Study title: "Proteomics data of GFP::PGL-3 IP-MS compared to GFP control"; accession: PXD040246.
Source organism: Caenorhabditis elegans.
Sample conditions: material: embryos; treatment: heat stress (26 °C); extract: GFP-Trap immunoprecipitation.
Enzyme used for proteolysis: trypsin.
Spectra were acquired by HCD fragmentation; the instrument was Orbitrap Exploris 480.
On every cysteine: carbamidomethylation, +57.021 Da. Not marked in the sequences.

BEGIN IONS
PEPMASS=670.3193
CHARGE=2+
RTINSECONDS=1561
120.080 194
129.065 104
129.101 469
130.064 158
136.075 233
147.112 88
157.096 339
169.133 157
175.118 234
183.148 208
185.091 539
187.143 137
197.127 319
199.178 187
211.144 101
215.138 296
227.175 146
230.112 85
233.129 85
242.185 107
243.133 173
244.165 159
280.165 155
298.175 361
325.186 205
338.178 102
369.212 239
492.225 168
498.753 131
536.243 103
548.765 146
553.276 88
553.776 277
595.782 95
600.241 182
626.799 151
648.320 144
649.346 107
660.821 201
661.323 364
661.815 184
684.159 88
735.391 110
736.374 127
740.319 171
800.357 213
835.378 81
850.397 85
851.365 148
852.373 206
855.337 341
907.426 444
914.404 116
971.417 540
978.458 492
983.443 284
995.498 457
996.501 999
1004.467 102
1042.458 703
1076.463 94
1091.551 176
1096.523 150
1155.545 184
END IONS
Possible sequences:
* SPIAGNSIYM[+15.9949]DR | almost certain
Molecular formula: C56H90N16O20S
Mass error: +0.2 ppm
Explained intensity: 37%
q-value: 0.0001
Protein: Probable oligoribonuclease (C08B6.8, Q17819)
Position in protein: 109-120
Taxon: Caenorhabditis elegans
Precursor neutral mass: 1338.624 Da
Fragment matches: 175.118 y1 | 600.241 y4 | 800.357 y6 | 914.404 y7 | 971.417 y8 | 1042.458 y9 | 1155.545 y10 | 626.799 y11++ | 185.091 b2 | 298.175 b3 | 369.212 b4 | 536.243 y4-CH4SO | 850.397 y7-CH4SO | 907.426 y8-CH4SO | 978.458 y9-CH4SO | 280.165 b3-H2O | 157.096 a2 | 136.075 imm Y